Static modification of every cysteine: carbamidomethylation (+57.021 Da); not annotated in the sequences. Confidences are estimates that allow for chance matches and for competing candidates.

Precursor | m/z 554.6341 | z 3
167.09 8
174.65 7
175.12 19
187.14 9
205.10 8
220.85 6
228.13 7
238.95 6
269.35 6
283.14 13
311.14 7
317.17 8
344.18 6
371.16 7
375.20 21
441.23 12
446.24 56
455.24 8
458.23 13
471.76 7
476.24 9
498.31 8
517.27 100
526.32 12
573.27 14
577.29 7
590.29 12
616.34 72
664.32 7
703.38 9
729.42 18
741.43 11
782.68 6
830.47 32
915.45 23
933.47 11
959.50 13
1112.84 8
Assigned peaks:
y1 +R	175.12
y3 +AE	375.20
y4 +A	446.24
y5 +A	517.27
y6 +V	616.34
y7 +L	729.42
y8 +T	830.47
b2 +FG	205.10
b5 +SAL	476.24
b6 +N	590.29
b7 +I	703.38
b9 +ET	933.47
b6-17	573.27
b9-18	915.45
internal-LN	228.13
internal-NIET	458.23
First choice: FGSALNIETLVAAAER, probability 99%
Formula: C73H120N20O24 | Mass error: +1.2 ppm | Share of listed intensity explained: 70% | Cleavages seen: 11 of 15 | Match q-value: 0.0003 | Measured neutral mass: 1660.880 Da

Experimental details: Sampled organism(s): Arabidopsis thaliana. Protease used: trypsin.